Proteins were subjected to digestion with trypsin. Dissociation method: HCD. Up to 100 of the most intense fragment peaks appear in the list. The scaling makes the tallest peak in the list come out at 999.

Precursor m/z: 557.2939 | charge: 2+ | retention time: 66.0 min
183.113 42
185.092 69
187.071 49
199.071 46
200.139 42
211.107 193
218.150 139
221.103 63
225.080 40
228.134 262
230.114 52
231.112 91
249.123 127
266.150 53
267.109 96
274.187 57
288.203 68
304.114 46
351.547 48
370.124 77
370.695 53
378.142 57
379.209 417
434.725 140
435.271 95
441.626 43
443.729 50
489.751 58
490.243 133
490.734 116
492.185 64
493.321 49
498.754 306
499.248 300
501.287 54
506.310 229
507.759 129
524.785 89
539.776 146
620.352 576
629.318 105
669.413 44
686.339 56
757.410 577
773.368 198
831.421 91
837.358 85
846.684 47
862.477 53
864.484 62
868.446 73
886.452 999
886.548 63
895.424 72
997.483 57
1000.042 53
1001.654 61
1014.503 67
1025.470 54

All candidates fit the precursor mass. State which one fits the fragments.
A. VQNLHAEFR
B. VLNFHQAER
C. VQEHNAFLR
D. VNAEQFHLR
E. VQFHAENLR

Best fit: C
The matched b and y ions number 5 for A, 2 for B, 11 for C, 3 for D and 7 for E.

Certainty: 99%
Fragment annotation:
* 200.139 = a2
* 211.107 = b2-NH3
* 228.134 = b2
* 267.109 = int(EH)
* 288.203 = y2
* 370.695 = y6-NH3(2+)
* 379.209 = y6(2+)
* 434.725 = y7-H2O(2+)
* 435.271 = y3
* 443.729 = y7(2+)
* 498.754 = y8-H2O(2+)
* 499.248 = y8-NH3(2+)
* 506.310 = y4
* 507.759 = y8(2+)
* 620.352 = y5
* 757.410 = y6
* 868.446 = y7-H2O
* 886.452 = y7
* 997.483 = y8-NH3
* 1014.503 = y8